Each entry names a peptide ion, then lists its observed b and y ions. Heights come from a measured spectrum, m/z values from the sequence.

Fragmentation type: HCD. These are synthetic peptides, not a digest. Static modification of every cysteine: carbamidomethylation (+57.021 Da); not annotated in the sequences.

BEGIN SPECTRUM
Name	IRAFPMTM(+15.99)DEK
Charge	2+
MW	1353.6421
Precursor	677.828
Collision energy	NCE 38
mz,Intensity,ion
147.113,100,y1
270.192,39,b2
276.155,76,y2
293.179,29,b5 2+
341.230,29,b3
391.182,26,y3
488.298,81,b4
716.391,56,b6
817.439,32,b7
867.359,8,y7
1079.501,26,b9
END SPECTRUM

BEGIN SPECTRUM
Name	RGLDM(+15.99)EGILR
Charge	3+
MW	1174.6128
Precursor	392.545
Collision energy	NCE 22
mz,Intensity,ion
175.119,13,y1
201.147,1,y3 2+
214.130,1,b2
221.624,1,b4 2+
229.658,1,y4 2+
288.203,39,y2
295.142,31,b5 2+
327.214,12,b3
359.663,13,b6 2+
367.697,6,y6 2+
388.174,9,b7 2+
401.287,28,y3
425.210,2,y7 2+
442.241,72,b4
458.309,100,y4
587.351,39,y5
589.276,36,b5
718.319,3,b6
775.340,10,b7
888.424,1,b8
END SPECTRUM

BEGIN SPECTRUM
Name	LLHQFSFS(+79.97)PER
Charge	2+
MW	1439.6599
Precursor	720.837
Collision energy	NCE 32
mz,Intensity,ion
175.119,30,y1
227.175,6,b2
364.234,100,b3
401.214,80,y3
492.293,30,b4
568.213,3,y4
607.753,50,y9 2+
639.361,12,b5
664.295,4,y10 2+
726.393,4,b6
802.313,17,y6
949.382,28,y7
1214.499,6,y9
END SPECTRUM